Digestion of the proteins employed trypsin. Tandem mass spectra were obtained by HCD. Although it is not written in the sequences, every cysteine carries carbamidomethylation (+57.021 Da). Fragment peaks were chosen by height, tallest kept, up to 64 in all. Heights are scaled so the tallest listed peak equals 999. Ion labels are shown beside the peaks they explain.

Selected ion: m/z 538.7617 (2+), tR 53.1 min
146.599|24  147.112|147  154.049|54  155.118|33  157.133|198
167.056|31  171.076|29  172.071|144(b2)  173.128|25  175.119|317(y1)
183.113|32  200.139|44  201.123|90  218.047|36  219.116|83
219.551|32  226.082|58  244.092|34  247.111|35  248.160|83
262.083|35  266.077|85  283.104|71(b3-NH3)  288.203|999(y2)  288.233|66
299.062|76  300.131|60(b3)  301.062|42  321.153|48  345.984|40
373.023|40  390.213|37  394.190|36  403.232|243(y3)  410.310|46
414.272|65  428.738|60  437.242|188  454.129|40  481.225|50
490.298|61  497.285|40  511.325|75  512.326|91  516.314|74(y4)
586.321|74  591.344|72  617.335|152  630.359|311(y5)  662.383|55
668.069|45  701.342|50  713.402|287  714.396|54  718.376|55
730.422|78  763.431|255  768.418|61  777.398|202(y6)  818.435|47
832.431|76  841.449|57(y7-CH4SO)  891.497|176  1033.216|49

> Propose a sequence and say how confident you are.
NGQM[Oxidation]NLDLR - 99%
Probably co-isolated: AIQTATTITR, 2+, precursor 538.31. Ions: y4 490.30, b6 586.32, y5 591.34, y6 662.38, y7 763.43, y8 891.50